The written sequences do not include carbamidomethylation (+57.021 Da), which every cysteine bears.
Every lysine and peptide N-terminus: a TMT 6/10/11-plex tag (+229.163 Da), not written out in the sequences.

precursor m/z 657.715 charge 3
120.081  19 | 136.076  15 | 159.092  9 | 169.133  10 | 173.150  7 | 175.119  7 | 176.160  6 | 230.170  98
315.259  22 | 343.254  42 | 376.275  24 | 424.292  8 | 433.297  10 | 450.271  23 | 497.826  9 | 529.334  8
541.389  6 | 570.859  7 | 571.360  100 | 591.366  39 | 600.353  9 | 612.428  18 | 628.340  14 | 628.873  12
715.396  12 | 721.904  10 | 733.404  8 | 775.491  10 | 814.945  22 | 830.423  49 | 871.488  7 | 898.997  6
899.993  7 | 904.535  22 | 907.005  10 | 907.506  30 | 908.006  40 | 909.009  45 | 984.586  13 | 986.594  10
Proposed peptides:
1) LWGEN[Deamidated]FFNKK: confident
Mods: deamidation on N5 | Calculated monoisotopic mass: 1970.1234 Da | Bond coverage: 7 of 9 | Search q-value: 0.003 | Measured neutral mass: 1970.123 Da
Assignments:
- y1, 376.28
- y3++, 424.29
- y4++, 497.83
- y5++, 571.36
- y6++, 628.87
- y8++, 721.90
- y9++, 814.95
- b1, 343.25
- b2, 529.33
- b4, 715.40
- b5, 830.42
- a1, 315.26
- imm(F), 120.08
- imm(W), 159.09
- tag ion, 230.17

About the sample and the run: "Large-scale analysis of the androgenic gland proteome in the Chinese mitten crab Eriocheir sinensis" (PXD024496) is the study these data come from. In terms of species, the sample is from Eriocheir sinensis. Digestion: trypsin. Which instrument and fragmentation? Q Exactive HF and HCD.